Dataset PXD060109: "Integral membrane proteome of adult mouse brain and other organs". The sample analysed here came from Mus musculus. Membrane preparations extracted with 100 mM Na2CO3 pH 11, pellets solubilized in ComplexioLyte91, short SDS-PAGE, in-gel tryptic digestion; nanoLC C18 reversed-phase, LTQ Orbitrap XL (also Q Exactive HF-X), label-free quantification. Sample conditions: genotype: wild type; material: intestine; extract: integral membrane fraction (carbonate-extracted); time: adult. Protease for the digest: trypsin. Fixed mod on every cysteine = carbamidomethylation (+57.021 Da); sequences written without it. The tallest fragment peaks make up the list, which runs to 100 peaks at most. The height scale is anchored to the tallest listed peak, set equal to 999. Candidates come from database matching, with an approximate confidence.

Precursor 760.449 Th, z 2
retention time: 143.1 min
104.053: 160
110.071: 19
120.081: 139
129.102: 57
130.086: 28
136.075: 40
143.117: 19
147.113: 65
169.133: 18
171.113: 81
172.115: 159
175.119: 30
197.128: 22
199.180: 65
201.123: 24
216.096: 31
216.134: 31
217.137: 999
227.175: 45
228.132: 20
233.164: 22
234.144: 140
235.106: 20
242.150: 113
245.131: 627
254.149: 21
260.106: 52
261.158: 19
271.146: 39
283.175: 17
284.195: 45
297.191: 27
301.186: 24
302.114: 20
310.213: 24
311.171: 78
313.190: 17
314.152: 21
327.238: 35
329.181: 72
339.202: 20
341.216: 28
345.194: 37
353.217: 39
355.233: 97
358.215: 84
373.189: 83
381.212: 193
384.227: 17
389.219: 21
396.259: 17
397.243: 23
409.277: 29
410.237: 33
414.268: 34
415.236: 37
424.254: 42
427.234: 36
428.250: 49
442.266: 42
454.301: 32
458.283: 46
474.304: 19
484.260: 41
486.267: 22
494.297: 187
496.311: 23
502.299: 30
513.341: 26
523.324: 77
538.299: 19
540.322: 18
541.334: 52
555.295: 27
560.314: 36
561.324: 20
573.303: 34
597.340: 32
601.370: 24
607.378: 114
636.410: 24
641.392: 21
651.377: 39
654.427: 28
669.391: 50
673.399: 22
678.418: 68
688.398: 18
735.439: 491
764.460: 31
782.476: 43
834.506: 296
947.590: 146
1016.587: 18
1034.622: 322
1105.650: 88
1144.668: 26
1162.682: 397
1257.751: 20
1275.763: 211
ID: MLLGASLVGALLFSK
Probability: 99%
Could also be: none close
Monoisotopic mass: 1518.8844 Da | Bonds covered: 13 of 14 | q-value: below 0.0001 | Protein match: Long-chain fatty acid transport protein 4 (Slc27a4, Q91VE0) | Residues: 1-15 | Order taken from the database: M1-L2
Assigned peaks:
* 104.053 = immonium M
* 120.081 = immonium F
* 129.102 = y1-H2O
* 130.086 = y1-NH3
* 143.117 = int(LG-CO)
* 147.113 = y1
* 171.113 = int(LG)
* 199.180 = int(LL-CO)
* 201.123 = int(SL)
* 216.096 = int(GAS)
* 216.134 = y2-H2O
* 217.137 = a2
* 227.175 = int(LL)
* 228.132 = int(VGA)
* 233.164 = int(LF-CO)
* 234.144 = y2
* 235.106 = int(FS)
* 242.150 = int(LGA)
* 245.131 = b2
* 261.158 = int(LF)
* 284.195 = int(LLG)
* 329.181 = int(LGAS)
* 341.216 = int(LVGA)
* 355.233 = int(LLGA)
* 358.215 = b3
* 381.212 = y3
* 415.236 = b4
* 494.297 = y4
* 555.295 = b6-H2O
* 573.303 = b6
* 607.378 = y5
* 678.418 = y6
* 735.439 = y7
* 834.506 = y8
* 947.590 = y9
* 1034.622 = y10
* 1105.650 = y11
* 1144.668 = y12-H2O
* 1162.682 = y12
* 1257.751 = y13-H2O
* 1275.763 = y13